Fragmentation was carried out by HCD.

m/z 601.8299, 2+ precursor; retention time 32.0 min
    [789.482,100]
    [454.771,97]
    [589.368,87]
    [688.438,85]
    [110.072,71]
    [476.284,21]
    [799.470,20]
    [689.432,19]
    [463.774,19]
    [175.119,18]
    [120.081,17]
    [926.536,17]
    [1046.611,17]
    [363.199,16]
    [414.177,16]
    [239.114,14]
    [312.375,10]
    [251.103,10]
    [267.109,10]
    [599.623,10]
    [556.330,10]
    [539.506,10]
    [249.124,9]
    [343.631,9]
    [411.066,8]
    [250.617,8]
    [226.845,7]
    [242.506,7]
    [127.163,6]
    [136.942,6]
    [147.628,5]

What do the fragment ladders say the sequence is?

In neutral form, the 2+ precursor at m/z 601.8299 has a mass of 1201.645 Da.

Here is the y series, read from the C-terminus and starting from water plus a proton (19.018):
y1 175.119: +156.101 = R
y3 363.199: +188.080 = possibly G + M, or S + T (order not shown)
y4 476.284: +113.085 = L/I
y5 589.368: +113.084 = L/I
y6 688.438: +99.070 = V
y7 789.482: +101.044 = T
y8 926.536: +137.054 = H
What is left from the last y ion to MH+: 276.12 = possibly E + F (order not shown)

The steps fix [276.12 Da]HTVLL[188.080 Da]R, where a mass stands for residues that they leave open. L stands for leucine or isoleucine, which have the same mass.

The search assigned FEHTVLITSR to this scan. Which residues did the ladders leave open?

Gap 276.12 -> FE (276.111)
Gap 188.080 -> TS (188.080)
Peptide mass: 1201.646 Da (calculated).

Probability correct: 0.99
Fragment matches: 110.072 is immonium H | 120.081 is immonium F | 175.119 is y1 | 239.114 is internal-HT | 249.124 is a2 | 267.109 is internal-EH | 363.199 is y3 | 414.177 is b3 | 454.771 is y8-18^2 | 463.774 is y8^2 | 476.284 is y4 | 589.368 is y5 | 688.438 is y6 | 789.482 is y7 | 926.536 is y8